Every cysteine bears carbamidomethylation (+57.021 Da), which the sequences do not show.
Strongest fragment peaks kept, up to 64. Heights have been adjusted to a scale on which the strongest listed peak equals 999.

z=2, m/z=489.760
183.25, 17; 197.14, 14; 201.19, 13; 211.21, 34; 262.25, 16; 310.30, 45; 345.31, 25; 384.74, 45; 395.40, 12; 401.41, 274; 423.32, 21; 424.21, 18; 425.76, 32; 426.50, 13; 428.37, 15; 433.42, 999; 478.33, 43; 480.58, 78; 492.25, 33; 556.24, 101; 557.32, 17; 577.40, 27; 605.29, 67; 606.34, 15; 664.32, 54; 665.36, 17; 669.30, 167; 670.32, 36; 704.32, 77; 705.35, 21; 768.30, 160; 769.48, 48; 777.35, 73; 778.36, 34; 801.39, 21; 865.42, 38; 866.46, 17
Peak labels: 433.42 = y(7)^2 | 669.30 = y(5) | 768.30 = y(6) | 556.24 = y(4) | 769.48 = y(6) 13C | 310.30 = b(3) | 384.74 = y(6)^2 | 865.42 = y(7) | 670.32 = y(5) 13C | 211.21 = b(2) | 423.32 = b(4) | 866.46 = y(7) 13C | 557.32 = y(4) 13C
Suggested sequence: IPVIM[+15.9949]M[+15.9949]SR (prob. 98%)
Mods: oxidation on M5 and oxidation on M6 | Molecular formula: C41H75N11O12S2 | Backbone bonds with an ion: 4 of 7 | Neutral mass: 977.505 Da

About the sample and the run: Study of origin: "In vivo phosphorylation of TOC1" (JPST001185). The specimen is from Arabidopsis thaliana. The sample: material: leaf; extract: anti-Myc immunoprecipitate, SDS-PAGE gel band. The proteins underwent trypsin digestion. MS used: LTQ Orbitrap. Fragment m/z values are accurate only to about 0.5.